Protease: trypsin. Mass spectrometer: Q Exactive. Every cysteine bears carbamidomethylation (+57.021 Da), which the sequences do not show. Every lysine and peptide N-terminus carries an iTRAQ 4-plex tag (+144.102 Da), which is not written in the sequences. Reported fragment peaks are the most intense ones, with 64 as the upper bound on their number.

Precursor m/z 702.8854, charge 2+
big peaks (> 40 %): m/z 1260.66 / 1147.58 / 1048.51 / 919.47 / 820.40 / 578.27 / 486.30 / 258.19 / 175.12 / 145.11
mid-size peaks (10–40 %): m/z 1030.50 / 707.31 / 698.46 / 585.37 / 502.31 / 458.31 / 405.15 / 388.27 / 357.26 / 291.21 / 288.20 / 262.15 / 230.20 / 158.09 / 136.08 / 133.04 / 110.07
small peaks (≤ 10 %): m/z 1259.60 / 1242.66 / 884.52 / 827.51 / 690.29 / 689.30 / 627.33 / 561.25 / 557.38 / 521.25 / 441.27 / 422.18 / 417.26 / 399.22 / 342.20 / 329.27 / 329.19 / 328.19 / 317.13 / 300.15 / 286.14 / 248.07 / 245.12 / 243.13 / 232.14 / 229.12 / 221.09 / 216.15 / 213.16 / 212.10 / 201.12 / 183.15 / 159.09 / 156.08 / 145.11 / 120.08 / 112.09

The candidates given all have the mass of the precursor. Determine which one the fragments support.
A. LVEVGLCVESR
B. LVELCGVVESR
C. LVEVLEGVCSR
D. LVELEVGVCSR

LVEVLEGVCSR, candidate C. Count the b and y ions that match: 10 for A, 8 for B, 17 for C and 13 for D.

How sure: confident, 99%
Matched peaks: 175.12 (y1), 262.15 (y2), 422.18 (y3), 521.25 (y4), 578.27 (y5), 707.31 (y6), 820.40 (y7), 919.47 (y8), 1048.51 (y9), 1147.58 (y10), 258.19 (b1), 357.26 (b2), 486.30 (b3), 585.37 (b4), 698.46 (b5), 827.51 (b6), 884.52 (b7), 158.09 (y1-NH3), 245.12 (y2-NH3), 405.15 (y3-NH3), 561.25 (y5-NH3), 689.30 (y6-H2O), 690.29 (y6-NH3), 1030.50 (y9-H2O), 230.20 (a1), 329.27 (a2), 458.31 (a3), 557.38 (a4), 201.12 (internal VE-CO), 213.16 (internal VL), 229.12 (internal VE), 243.13 (internal LE), 248.07 (internal CS), 286.14 (internal EGV), 300.15 (internal LEG), 317.13 (internal GVC), 328.19 (internal VEV), 342.20 (internal EVL), 399.22 (internal VLEG), 441.27 (internal VEVL), 112.09 (imm(R-NH3)), 133.04 (imm(C(cam))), 145.11 (intact tag)